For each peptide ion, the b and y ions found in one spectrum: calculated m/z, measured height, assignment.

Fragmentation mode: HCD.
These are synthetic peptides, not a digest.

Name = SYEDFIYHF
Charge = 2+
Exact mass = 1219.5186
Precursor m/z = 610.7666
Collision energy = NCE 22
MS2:
166.086, 0.03 y_1
251.103, 0.52 b_2
303.145, 0.13 y_2
380.145, 0.12 b_3
466.208, 0.20 y_3
485.719, 0.03 y_7^2+
495.172, 0.09 b_4
528.227, 0.02 b_8^2+
567.251, 0.08 y_8^2+
579.293, 0.18 y_4
642.241, 0.05 b_5
726.361, 0.17 y_5
755.325, 0.03 b_6
841.388, 0.44 y_6
970.430, 1.00 y_7
1055.447, 0.02 b_8
1133.494, 0.01 y_8
//

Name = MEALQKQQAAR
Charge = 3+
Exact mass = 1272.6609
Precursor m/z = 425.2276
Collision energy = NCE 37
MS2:
175.119, 0.47 y_1
246.156, 0.20 y_2
261.090, 0.45 b_2
317.193, 0.40 y_3
332.127, 0.17 b_3
351.206, 0.16 y_6^2+
415.236, 0.04 y_7^2+
445.252, 0.63 y_4
471.778, 0.07 y_8^2+
507.296, 0.07 y_9^2+
571.817, 0.02 y_10^2+
573.310, 1.00 y_5
701.405, 0.85 y_6
829.464, 0.43 y_7
942.548, 0.07 y_8
//

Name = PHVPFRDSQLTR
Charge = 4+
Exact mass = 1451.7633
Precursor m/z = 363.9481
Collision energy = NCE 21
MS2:
138.587, 0.01 y_2^2+
175.119, 0.11 y_1
195.129, 0.05 y_3^2+
235.119, 0.77 b_2
245.475, 0.02 b_6^3+
276.167, 1.00 y_2
283.817, 0.05 b_7^3+
312.828, 0.03 b_8^3+
334.187, 0.27 b_3
355.514, 0.04 b_9^3+
360.188, 0.13 y_6^2+
367.708, 0.04 b_6^2+
373.868, 0.03 y_9^3+
389.251, 0.56 y_3
425.222, 0.11 b_7^2+
431.240, 0.03 b_4
438.238, 0.05 y_7^2+
468.738, 0.31 b_8^2+
511.773, 0.06 y_8^2+
532.767, 0.53 b_9^2+
560.299, 0.05 y_9^2+
719.368, 0.05 y_6
//

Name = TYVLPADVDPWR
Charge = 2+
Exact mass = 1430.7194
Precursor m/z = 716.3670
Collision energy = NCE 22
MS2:
265.118, 0.29 b_2
364.187, 0.71 b_3
458.251, 0.07 y_3
477.271, 0.28 b_4
478.235, 0.18 y_8^2+
534.777, 0.14 y_9^2+
573.278, 0.02 y_4
584.311, 0.02 y_10^2+
672.346, 0.02 y_5
787.373, 0.02 y_6
858.410, 0.03 y_7
955.463, 1.00 y_8
1068.547, 0.16 y_9
1167.616, 0.10 y_10
//

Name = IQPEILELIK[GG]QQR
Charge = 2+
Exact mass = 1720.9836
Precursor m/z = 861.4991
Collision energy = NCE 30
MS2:
175.119, 0.09 y_1
242.150, 0.31 b_2
303.178, 0.07 y_2
431.236, 0.19 y_3
468.245, 0.03 b_4
571.338, 0.03 y_8^2+
581.329, 0.04 b_5
627.880, 0.05 y_9^2+
673.374, 0.34 y_4
694.413, 0.03 b_6
740.928, 1.00 y_11^2+
786.458, 0.29 y_5
823.456, 0.04 b_7
899.542, 0.29 y_6
936.540, 0.02 b_8
1028.585, 0.42 y_7
1141.669, 0.40 y_8
1254.753, 0.17 y_9
1383.795, 0.03 y_10
1480.848, 0.70 y_11
//

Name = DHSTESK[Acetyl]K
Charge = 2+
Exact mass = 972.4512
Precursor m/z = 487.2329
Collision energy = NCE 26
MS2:
147.113, 0.28 y_1
253.093, 1.00 b_2
317.218, 0.07 y_2
340.125, 0.13 b_3
404.250, 0.17 y_3
429.719, 0.31 y_7^2+
533.293, 0.06 y_4
570.215, 0.04 b_5
634.341, 0.30 y_5
657.247, 0.02 b_6
721.373, 0.94 y_6
827.353, 0.02 b_7
//

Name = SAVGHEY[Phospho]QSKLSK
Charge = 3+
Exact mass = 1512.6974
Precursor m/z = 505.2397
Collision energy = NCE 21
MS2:
147.113, 0.01 y_1
159.076, 0.21 b_2
234.145, 0.02 y_2
258.145, 0.05 b_3
347.229, 0.02 y_3
467.226, 0.04 y_7^2+
531.747, 0.03 y_8^2+
562.356, 0.02 y_5
584.245, 0.01 b_10^2+
600.276, 0.09 y_9^2+
628.787, 0.51 y_10^2+
640.787, 0.03 b_11^2+
678.321, 1.00 y_11^2+
684.303, 0.03 b_12^2+
713.840, 0.08 y_12^2+
//

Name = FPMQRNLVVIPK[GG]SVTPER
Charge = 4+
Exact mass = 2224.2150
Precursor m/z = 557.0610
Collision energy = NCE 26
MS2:
175.119, 0.09 y_1
245.128, 0.05 b_2
251.635, 0.02 y_4^2+
301.169, 0.02 y_5^2+
376.169, 0.01 b_3
387.689, 0.02 b_6^2+
401.214, 0.47 y_3
444.231, 0.15 b_7^2+
493.766, 0.30 b_8^2+
502.262, 0.79 y_4
513.294, 0.13 b_12^3+
514.280, 1.00 y_8^2+
542.305, 0.18 b_13^3+
543.300, 0.62 b_9^2+
570.822, 0.14 y_9^2+
575.327, 0.11 b_14^3+
599.842, 0.38 b_10^2+
601.330, 0.40 y_5
609.010, 0.08 b_15^3+
617.358, 0.04 y_15^3+
620.356, 0.08 y_10^2+
648.368, 0.04 b_11^2+
661.039, 0.07 y_16^3+
684.375, 0.02 b_17^3+
688.362, 0.66 y_6
693.389, 0.12 y_17^3+
769.437, 0.08 b_12^2+
774.372, 0.03 b_6
861.505, 0.03 y_14^2+
887.456, 0.03 b_7
930.500, 0.03 y_7
986.524, 0.07 b_8
1027.553, 0.16 y_8
1085.592, 0.13 b_9
1198.677, 0.20 b_10
//

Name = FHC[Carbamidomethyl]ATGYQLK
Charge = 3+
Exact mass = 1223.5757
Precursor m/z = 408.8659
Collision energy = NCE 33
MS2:
147.113, 0.62 y_1
223.086, 0.02 b_3^2+
260.197, 0.53 y_2
276.163, 0.05 y_4^2+
285.135, 1.00 b_2
309.129, 0.06 b_5^2+
388.255, 0.24 y_3
445.165, 0.93 b_3
516.202, 0.21 b_4
539.261, 0.05 y_9^2+
551.319, 0.30 y_4
608.340, 0.81 y_5
617.250, 0.02 b_5
674.271, 0.07 b_6
709.388, 0.08 y_6
965.393, 0.02 b_8
//

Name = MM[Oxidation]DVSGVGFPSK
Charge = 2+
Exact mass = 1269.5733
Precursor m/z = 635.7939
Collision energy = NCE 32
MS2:
147.113, 0.11 y_1
234.145, 0.11 y_2
279.083, 0.32 b_2
331.198, 1.00 y_3
394.110, 0.42 b_3
478.266, 0.09 y_4
493.179, 0.07 b_4
535.287, 0.26 y_5
570.274, 0.04 y_11^2+
580.211, 0.01 b_5
634.356, 0.05 y_6
637.232, 0.02 b_6
691.377, 0.17 y_7
736.300, 0.01 b_7
778.409, 0.54 y_8
793.322, 0.02 b_8
877.478, 0.15 y_9
940.390, 0.02 b_9
992.505, 0.42 y_10
1139.540, 0.05 y_11
//

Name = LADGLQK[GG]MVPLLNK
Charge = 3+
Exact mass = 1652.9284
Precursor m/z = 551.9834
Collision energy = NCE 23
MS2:
185.128, 0.12 b_2
261.156, 0.03 y_2
292.692, 0.20 y_5^2+
300.155, 0.03 b_3
342.226, 0.03 y_6^2+
357.177, 0.02 b_4
374.240, 0.03 y_3
420.732, 0.04 b_7^2+
470.261, 0.07 b_5
486.253, 0.10 b_8^2+
487.324, 0.01 y_4
528.815, 0.07 y_8^2+
535.787, 0.19 b_9^2+
584.377, 1.00 y_5
592.845, 0.04 y_9^2+
598.320, 0.08 b_6
649.387, 0.01 y_10^2+
677.897, 0.05 y_11^2+
683.445, 0.11 y_6
735.411, 0.38 y_12^2+
770.929, 0.18 y_13^2+
814.486, 0.08 y_7
840.457, 0.04 b_7
971.498, 0.12 b_8
1070.566, 0.07 b_9
//

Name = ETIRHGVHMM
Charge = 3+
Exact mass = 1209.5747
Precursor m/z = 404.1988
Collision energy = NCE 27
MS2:
150.058, 0.81 y_1
281.099, 0.50 y_2
397.219, 0.08 b_7^2+
418.158, 0.14 y_3
434.207, 0.11 y_7^2+
465.749, 1.00 b_8^2+
490.749, 0.44 y_8^2+
500.283, 0.06 b_4
531.269, 0.78 b_9^2+
541.273, 0.47 y_9^2+
574.248, 0.22 y_5
711.307, 0.08 y_6
793.432, 0.56 b_7
//

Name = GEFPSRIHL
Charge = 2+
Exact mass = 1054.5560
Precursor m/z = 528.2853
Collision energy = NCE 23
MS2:
132.102, 0.02 y_1
187.071, 0.20 b_2
269.161, 0.11 y_2
334.140, 0.19 b_3
361.719, 0.56 y_6^2+
382.245, 0.02 y_3
431.193, 0.01 b_4
435.253, 0.99 y_7^2+
462.738, 0.70 b_8^2+
499.775, 0.02 y_8^2+
625.378, 0.06 y_5
674.326, 0.02 b_6
722.431, 1.00 y_6
787.410, 0.16 b_7
869.499, 0.19 y_7
924.469, 0.04 b_8
//